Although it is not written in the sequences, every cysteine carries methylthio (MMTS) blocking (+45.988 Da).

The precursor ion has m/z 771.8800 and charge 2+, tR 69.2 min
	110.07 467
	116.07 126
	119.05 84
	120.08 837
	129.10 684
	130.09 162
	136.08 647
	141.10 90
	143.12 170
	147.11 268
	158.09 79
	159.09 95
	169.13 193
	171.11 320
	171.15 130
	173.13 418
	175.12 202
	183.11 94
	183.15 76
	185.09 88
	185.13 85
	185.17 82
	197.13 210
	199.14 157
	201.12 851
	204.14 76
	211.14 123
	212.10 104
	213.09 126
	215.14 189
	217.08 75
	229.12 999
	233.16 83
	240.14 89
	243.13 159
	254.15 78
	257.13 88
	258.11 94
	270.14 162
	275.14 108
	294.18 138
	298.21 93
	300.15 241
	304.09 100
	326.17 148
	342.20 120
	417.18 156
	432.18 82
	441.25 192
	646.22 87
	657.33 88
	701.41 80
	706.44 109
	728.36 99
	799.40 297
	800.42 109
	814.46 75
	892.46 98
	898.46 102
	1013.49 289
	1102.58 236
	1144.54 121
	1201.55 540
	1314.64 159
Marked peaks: b2 (229.12), a2 (201.12), Imm-F (120.08), y1-H2O (129.10), y11 (1201.55), internal-IG (171.11), y7 (799.40), y9 (1013.49), y1 (147.11), internal-EIG (300.15), y3 (441.25), internal-EI-CO (215.14), internal-IG-CO (143.12), y1-NH3 (130.09), y12 (1314.64), internal-EI (243.13), internal-IGMD (417.18), y2 (294.18), y10 (1144.54), b3 (342.20), y8 (898.46), internal-GMD (304.09), y6 (728.36), y5 (657.33), internal-SE (217.08)
Assignment: VEIGMDVAASEFFK
Posterior probability: 99%
Monoisotopic mass: 1541.7436 Da; Intensity explained: 57%; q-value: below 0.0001

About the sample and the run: Sample from Diaphorina citri. Cleavage enzyme: trypsin. The instrument was Q Exactive.